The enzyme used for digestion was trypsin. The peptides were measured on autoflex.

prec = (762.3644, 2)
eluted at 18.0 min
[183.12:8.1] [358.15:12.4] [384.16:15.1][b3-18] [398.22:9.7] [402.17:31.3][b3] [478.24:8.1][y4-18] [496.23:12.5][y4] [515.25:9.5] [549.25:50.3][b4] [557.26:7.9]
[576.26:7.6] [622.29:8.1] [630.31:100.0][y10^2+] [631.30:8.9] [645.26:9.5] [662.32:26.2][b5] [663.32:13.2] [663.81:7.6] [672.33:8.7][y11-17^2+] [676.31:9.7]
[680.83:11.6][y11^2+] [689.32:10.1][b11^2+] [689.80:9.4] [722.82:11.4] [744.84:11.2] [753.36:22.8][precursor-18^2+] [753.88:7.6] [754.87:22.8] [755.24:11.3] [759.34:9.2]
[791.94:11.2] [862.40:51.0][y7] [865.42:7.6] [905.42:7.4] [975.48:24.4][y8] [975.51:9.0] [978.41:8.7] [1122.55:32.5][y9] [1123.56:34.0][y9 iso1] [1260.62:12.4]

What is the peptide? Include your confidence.
YTHFLTQHYDAK, probability 99%